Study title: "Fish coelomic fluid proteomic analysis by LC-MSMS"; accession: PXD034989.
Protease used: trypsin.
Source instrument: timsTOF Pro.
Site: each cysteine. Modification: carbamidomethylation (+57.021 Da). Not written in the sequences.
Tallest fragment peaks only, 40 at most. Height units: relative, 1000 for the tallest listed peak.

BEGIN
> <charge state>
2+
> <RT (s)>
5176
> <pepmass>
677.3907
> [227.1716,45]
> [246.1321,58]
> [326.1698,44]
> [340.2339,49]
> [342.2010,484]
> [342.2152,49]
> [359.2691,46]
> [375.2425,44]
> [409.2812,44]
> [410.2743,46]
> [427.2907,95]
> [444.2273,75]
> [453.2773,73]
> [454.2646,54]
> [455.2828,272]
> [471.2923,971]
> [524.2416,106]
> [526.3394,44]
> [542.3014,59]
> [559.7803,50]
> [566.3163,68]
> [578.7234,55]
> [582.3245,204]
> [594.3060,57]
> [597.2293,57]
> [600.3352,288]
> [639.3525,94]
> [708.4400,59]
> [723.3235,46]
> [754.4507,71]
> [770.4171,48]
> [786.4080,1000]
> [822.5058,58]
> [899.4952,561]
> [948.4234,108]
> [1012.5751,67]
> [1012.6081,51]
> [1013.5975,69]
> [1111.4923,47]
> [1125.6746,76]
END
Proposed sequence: LDLLLWEPINK
Probability correct: 99%
Elemental formula: C65H104N14O17
Calculated monoisotopic mass: 1352.7704 Da
Intensity explained: 74%
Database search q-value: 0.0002
Observed mass: 1352.767 Da
Identified fragments:
m/z 786.4080: y6
m/z 471.2923: y4
m/z 899.4952: y7
m/z 342.2010: b3
m/z 600.3352: y5
m/z 455.2828: b4
m/z 582.3245: y5-H2O
m/z 427.2907: a4
m/z 1125.6746: y9
m/z 453.2773: y4-H2O
m/z 754.4507: b6
m/z 1012.5751: y8
m/z 454.2646: y4-NH3
m/z 526.3394: internal LLLW